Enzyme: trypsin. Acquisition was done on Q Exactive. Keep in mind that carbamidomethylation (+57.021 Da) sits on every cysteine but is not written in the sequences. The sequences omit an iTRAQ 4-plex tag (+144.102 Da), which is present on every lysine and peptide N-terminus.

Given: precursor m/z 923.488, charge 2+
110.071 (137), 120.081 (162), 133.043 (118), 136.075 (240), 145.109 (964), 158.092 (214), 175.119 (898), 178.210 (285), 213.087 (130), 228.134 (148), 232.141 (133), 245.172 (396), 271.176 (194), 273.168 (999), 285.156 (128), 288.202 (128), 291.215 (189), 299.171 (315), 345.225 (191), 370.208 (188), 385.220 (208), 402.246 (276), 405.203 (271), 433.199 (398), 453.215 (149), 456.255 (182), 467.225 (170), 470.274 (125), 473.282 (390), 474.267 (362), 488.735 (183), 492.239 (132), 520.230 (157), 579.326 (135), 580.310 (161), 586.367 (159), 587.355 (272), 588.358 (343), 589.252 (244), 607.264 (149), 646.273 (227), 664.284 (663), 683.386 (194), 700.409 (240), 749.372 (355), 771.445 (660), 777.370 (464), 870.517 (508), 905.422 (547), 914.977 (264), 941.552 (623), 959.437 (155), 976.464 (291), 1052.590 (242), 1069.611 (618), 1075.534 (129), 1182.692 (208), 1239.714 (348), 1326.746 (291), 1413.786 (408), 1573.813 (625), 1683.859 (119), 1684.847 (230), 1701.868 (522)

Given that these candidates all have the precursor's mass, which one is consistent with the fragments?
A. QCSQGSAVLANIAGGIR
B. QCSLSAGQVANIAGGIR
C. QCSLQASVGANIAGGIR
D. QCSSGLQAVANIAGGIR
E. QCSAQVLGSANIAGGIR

Option D. Match counts for b and y ions: 15 for A, 17 for B, 15 for C, 25 for D and 15 for E.

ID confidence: 99%
Fragment ions: 175.12: y1 +R, 288.20: y2 +I, 345.23: y3 +G, 402.25: y4 +G, 473.28: y5 +A, 586.37: y6 +I, 700.41: y7 +N, 771.45: y8 +A, 870.52: y9 +V, 941.55: y10 +A, 1069.61: y11 +Q, 1182.69: y12 +L, 1239.71: y13 +G, 1326.75: y14 +S, 1413.79: y15 +S, 1573.81: y16 +C, 273.17: b1 +Q, 433.20: b2 +C, 520.23: b3 +S, 607.26: b4 +S, 664.28: b5 +G, 777.37: b6 +L, 905.42: b7 +Q, 976.46: b8 +A, 1075.53: b9 +V, 158.09: y1-NH3, 271.18: y2-NH3, 385.22: y4-NH3, 456.26: y5-NH3, 683.39: y7-NH3, 1052.59: y11-NH3, 589.25: b4-H2O, 646.27: b5-H2O, 959.44: b8-NH3, 245.17: a1, 405.20: a2, 492.24: a3, 749.37: a6, 914.98: parent-NH3 2+, 228.13: NI internal, 285.16: VAN internal, 299.17: GLQ internal, 370.21: GLQA internal, 133.04: C(cam) immonium, 145.11: whole tag